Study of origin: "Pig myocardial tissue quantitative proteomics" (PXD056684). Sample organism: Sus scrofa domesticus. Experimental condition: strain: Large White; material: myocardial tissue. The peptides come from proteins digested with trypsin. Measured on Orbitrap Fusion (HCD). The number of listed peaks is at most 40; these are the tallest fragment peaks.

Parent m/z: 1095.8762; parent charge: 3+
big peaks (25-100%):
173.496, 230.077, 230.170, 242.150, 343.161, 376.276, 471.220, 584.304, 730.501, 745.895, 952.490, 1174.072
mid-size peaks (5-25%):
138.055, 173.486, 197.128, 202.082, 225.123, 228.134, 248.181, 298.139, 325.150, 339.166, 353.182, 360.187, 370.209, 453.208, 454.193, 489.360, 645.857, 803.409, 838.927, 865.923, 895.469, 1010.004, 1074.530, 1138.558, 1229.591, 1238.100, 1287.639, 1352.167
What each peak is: {"376.276": "y1", "489.360": "y2", "730.501": "y4", "645.857": "y8^2", "745.895": "y10^2", "803.409": "y11^2", "838.927": "y12^2", "895.469": "y13^2", "952.490": "y14^2", "1010.004": "y15^2", "1138.558": "y17^2", "1174.072": "y18^2", "1238.100": "y19^2", "1287.639": "y20^2", "230.077": "b2", "343.161": "b3", "471.220": "b4", "584.304": "b5", "1229.591": "y19-NH3^2", "325.150": "b3-H2O", "453.208": "b4-H2O", "454.193": "b4-NH3", "202.082": "a2", "228.134": "int(QV)", "242.150": "int(LQ)", "370.209": "int(QLQ)", "230.170": "whole tag"}
Possible identities: {"NDLQLQVQAEQDNLADAEERC[+57.0215]DQLIK[+229.1629]": 0.99}
Elemental formula: C133[13C]4H226N39[15N]O51S; Theoretical neutral mass: 3284.6146 Da; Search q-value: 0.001; Measured neutral mass: 3284.607 Da; Order taken from the database: N1-D2, E10-Q11, A17-E18, E19-D22, Q23-L24